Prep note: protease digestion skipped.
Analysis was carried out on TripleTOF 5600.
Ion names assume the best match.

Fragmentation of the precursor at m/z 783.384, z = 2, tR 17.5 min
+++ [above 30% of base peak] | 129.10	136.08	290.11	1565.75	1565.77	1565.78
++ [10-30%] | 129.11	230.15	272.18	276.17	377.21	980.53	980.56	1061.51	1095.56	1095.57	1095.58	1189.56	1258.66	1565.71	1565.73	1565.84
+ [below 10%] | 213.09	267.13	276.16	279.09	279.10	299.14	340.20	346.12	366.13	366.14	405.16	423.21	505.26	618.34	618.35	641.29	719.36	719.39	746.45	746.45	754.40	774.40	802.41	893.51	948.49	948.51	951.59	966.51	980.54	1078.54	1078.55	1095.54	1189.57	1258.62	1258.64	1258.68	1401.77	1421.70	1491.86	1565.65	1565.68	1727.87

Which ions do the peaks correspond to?
  276.16 y2+ +KE
  377.21 y3+ +T
  505.26 y4+ +Q
  618.35 y5+ +L
  746.45 y6+ +K
  893.51 y7+ +F
  980.54 y8+ +S
  1095.57 y9+ +D
  1258.64 y10+ +Y
  1421.70 y11+ +Y
  1061.51 b9+
  1189.56 b10+ +Q
  1078.54 y9-NH3+
  290.11 b3-H2O+
  1565.77 prec+
  366.13 internal-YDS
  136.08 imm(Y)

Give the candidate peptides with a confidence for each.
#1 GSYYDSFKLQTKE	99%

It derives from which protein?
Beta-galactoside alpha-2,6-sialyltransferase 1 (ST6GAL1, P15907), residues 32 to 44.

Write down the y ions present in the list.
y2, y3, y4, y5, y6, y7, y8, y9, y10 and y11.

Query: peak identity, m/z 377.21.
You are looking at y3+ at m/z 377.21, which corresponds to the last 3 residues (TKE), charge 1+.